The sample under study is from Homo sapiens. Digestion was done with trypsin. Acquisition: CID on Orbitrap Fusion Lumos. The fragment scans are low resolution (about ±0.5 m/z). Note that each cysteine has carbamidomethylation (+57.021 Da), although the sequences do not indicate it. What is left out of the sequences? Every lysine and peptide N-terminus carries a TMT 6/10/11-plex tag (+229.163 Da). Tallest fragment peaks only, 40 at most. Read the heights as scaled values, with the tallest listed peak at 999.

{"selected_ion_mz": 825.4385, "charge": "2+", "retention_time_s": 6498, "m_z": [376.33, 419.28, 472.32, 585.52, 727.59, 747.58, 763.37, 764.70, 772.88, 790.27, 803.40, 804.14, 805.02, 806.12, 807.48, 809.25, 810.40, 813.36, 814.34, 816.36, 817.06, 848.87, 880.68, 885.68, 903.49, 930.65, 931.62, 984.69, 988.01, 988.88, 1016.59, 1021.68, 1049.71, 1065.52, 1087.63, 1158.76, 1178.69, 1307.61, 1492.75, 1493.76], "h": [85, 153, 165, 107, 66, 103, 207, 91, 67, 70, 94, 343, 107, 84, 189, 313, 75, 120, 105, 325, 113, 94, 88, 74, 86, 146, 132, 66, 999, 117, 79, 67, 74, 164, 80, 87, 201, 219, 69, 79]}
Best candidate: IEISCALATEASR, confident, 99%
Modifications: only the fixed ones
Molecular formula: C66[13C]4H121N18[15N]O24S
Theoretical neutral mass: 1648.8657 Da
Explained intensity: 27%
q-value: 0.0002
From protein: Pleckstrin homology domain-containing family A member 6 (PLEKHA6, Q9Y2H5)
Protein positions: 992-1004
Protein's organism: Homo sapiens
Observed mass: 1648.862 Da
Order not fixed by the main ion series: S4-A6, T9-R13
Fragment matches:
mz,ion
747.58,y7
1065.52,y10
1178.69,y11
1307.61,y12
472.32,b2
585.52,b3
903.49,b6
1016.59,b7
1087.63,b8
885.68,b6-H2O
816.36,p-H2O++